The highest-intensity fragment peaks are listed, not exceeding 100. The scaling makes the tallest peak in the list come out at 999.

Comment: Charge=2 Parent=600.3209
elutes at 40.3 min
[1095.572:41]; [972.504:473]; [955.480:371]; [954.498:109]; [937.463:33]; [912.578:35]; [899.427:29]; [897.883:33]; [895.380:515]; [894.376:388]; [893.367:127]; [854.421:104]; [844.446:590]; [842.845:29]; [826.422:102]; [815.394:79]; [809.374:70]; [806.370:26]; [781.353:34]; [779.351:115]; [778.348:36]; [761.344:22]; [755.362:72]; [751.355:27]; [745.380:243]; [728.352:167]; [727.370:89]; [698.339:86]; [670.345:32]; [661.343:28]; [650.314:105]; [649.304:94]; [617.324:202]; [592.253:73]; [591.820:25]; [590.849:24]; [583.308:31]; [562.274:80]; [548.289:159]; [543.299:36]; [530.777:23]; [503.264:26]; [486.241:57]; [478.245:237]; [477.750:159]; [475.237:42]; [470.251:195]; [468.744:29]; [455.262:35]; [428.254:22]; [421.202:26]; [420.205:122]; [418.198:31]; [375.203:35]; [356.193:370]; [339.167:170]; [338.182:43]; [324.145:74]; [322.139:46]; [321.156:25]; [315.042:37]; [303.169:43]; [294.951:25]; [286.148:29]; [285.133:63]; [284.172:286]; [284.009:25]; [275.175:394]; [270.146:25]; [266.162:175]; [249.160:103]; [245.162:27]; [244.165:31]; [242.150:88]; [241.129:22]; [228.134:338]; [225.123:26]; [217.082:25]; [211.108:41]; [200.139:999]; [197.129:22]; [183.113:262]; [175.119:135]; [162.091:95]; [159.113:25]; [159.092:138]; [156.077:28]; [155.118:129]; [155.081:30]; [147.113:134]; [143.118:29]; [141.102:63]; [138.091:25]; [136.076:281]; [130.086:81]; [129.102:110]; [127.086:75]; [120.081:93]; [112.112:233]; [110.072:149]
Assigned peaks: [(147.113, "y1 +K"), (284.172, "y2 +H"), (470.251, "y3 +W"), (617.324, "y4 +F"), (745.380, "y5 +Q"), (844.446, "y6 +V"), (972.504, "y7 +Q"), (543.299, "y8^2 +L"), (228.134, "b2 +NL"), (356.193, "b3 +Q"), (455.262, "b4 +V"), (129.102, "y1-H2O"), (130.086, "y1-NH3"), (266.162, "y2-H2O"), (728.352, "y5-NH3"), (955.480, "y7-NH3"), (478.245, "y7-NH3^2"), (211.108, "b2-NH3"), (338.182, "b3-H2O"), (339.167, "b3-NH3"), (200.139, "a2"), (242.150, "internal-LQ"), (324.145, "internal-WH"), (375.203, "internal-VQF"), (503.264, "internal-QVQF"), (110.072, "imm H"), (120.081, "imm F"), (159.092, "imm W")]
Match: NLQVQFWHK - 99%
Mods: none
Elemental formula: C57H82N16O13
Calculated monoisotopic mass: 1198.6247 Da
Error: +2.1 ppm
Matched intensity: 51%
Cleavages seen: 8 of 8
Species: Homo sapiens
Measured neutral mass: 1198.627 Da
Residues the ladder does not order: none

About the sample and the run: Species sampled: Homo sapiens. The spectra were recorded with HCD fragmentation.